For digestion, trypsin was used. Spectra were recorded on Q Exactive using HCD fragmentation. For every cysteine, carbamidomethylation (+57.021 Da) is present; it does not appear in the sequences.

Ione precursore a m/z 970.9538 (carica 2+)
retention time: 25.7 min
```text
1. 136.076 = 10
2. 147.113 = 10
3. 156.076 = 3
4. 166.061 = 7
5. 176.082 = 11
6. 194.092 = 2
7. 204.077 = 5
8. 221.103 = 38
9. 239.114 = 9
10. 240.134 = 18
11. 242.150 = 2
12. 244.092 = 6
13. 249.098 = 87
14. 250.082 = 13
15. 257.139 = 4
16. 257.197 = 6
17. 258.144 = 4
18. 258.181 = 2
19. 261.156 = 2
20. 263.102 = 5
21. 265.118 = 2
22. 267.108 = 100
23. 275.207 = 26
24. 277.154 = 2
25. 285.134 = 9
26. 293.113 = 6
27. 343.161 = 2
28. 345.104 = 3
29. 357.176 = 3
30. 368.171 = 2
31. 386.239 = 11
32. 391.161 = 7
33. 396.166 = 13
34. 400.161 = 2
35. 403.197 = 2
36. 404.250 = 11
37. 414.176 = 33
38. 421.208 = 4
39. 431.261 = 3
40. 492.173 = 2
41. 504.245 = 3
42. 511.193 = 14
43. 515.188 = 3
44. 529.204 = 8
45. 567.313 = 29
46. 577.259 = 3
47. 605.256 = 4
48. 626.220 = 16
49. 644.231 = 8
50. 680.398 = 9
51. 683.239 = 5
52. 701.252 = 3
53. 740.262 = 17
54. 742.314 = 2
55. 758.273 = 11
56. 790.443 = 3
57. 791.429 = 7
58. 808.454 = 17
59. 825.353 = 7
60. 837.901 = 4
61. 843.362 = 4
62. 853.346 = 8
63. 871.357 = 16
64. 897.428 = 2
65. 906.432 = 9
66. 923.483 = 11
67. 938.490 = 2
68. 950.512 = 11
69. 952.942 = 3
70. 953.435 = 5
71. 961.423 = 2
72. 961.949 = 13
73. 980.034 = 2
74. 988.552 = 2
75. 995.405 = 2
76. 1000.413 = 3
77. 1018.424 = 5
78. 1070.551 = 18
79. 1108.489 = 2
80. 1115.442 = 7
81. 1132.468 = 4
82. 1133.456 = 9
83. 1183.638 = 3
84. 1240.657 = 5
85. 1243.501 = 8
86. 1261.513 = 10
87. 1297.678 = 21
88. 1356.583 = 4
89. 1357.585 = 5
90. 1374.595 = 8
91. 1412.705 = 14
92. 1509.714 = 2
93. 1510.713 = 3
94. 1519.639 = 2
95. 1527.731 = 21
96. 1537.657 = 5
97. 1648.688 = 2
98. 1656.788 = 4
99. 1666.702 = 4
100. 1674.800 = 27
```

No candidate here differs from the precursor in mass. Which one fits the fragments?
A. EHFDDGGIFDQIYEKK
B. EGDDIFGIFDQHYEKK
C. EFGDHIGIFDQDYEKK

The answer is A.

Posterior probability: 0.99
Fragment matches: 136.076 Imm-Y, 147.113 y1, 239.114 a2, 240.134 internal-EK-H2O, 242.150 internal-QI, 244.092 internal-DQ, 249.098 b2-H2O, 257.139 internal-HF-CO, 257.197 y2-H2O, 258.144 internal-EK, 258.181 y2-NH3, 263.102 internal-FD, 265.118 internal-YE-CO, 267.108 b2, 275.207 y2, 277.154 internal-IY, 285.134 internal-HF, 293.113 internal-YE, 343.161 internal-DGGI, 345.104 internal-DDGG, 357.176 internal-DQI, 386.239 y3-H2O, 391.161 internal-FDQ, 396.166 b3-H2O, 400.161 internal-HFD, 403.197 internal-YEK-H2O, 404.250 y3, 414.176 b3, 421.208 internal-YEK, 504.245 internal-IFDQ, 511.193 b4-H2O, 515.188 internal-HFDD, 529.204 b4, 567.313 y4, 626.220 b5-H2O, 644.231 b5, 680.398 y5, 683.239 b6-H2O, 701.252 b6, 740.262 b7-H2O, 758.273 b7, 790.443 y6-H2O, 791.429 y6-NH3, 808.454 y6, 837.901 y14^2, 843.362 a8, 853.346 b8-H2O, 871.357 b8, 897.428 y15-H2O^2, 906.432 y15^2, 923.483 y7, 961.949 parent-H2O^2, 1000.413 b9-H2O, 1018.424 b9, 1070.551 y8, 1115.442 b10-H2O, 1133.456 b10, 1183.638 y9, 1240.657 y10, 1243.501 b11-H2O, 1261.513 b11, 1297.678 y11, 1356.583 b12-H2O, 1357.585 b12-H2O M+1, 1374.595 b12, 1412.705 y12, 1509.714 y13-H2O, 1510.713 y13-NH3, 1519.639 b13-H2O, 1527.731 y13, 1537.657 b13, 1648.688 b14-H2O, 1656.788 y14-H2O, 1666.702 b14, 1674.800 y14